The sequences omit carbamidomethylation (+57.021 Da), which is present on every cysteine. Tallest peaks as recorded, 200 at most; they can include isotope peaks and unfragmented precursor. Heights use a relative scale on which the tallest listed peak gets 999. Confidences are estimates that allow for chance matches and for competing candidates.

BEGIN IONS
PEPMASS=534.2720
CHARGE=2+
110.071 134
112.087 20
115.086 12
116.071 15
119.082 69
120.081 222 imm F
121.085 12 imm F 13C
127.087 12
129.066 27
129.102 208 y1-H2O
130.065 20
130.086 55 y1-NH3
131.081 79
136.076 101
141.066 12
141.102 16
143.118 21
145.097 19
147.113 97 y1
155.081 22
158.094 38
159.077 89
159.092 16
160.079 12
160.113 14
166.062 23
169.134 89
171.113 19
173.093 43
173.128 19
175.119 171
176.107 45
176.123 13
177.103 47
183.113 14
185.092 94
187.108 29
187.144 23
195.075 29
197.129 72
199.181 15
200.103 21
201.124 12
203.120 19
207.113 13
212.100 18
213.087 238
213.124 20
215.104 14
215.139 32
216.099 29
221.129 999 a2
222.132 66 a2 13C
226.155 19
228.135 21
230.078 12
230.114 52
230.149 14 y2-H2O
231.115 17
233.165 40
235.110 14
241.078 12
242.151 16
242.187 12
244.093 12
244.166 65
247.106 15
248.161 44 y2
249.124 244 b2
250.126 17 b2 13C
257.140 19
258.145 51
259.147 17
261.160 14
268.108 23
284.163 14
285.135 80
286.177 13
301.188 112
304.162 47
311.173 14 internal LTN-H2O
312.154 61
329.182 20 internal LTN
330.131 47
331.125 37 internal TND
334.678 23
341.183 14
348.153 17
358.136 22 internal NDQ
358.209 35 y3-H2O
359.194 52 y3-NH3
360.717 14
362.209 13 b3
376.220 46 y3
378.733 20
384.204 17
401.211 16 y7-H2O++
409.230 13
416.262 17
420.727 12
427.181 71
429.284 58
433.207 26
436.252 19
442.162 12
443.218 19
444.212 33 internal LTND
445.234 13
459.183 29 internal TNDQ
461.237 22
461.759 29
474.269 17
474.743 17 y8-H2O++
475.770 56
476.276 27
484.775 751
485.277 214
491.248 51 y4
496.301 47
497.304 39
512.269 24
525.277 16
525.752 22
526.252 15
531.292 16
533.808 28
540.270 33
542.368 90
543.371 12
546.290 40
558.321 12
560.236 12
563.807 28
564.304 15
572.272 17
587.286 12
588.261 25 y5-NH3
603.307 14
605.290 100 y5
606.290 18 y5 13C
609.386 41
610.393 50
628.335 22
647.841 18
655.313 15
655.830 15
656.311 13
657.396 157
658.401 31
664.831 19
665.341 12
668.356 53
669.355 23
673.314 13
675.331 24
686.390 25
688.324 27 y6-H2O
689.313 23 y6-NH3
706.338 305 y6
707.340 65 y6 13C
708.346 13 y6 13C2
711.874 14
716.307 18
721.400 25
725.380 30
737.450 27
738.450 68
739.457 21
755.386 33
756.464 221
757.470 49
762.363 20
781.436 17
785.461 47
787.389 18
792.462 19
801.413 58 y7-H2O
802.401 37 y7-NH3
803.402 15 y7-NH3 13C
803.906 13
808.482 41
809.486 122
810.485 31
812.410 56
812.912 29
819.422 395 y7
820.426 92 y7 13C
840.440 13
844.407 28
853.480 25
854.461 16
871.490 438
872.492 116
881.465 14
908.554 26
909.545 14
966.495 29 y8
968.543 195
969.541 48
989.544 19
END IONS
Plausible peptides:
1. TFLTNDQTK (99%)
Modifications: none; Molecular formula: C46H74N12O17; Theoretical neutral mass: 1066.5295 Da; Explained intensity: 33%; Observed mass: 1066.529 Da; Order taken from the database: none

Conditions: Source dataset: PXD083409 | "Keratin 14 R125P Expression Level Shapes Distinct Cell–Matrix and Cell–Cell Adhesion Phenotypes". Derived from Homo sapiens. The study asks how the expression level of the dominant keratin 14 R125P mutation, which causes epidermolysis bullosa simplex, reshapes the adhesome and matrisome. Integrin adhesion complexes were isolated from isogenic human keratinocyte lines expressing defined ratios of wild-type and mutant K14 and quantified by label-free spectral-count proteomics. Cells grown 72 h, crosslinked with DTBP, lysed in RIPA, cell bodies washed off, adhesion complexes scraped, acetone-precipitated, in-gel trypsin digested; nanoLC-MS/MS (UltiMate 3000, Q Exactive HF, 60 min gradient), Mascot/Scaffold spectral counting. The sample: material: integrin adhesion complexes from keratinocytes; time: 72 h culture; extract: DTBP-crosslinked integrin adhesion complex isolation, in-gel trypsin digestion. The enzyme used for digestion was trypsin. MS used: Q Exactive HF.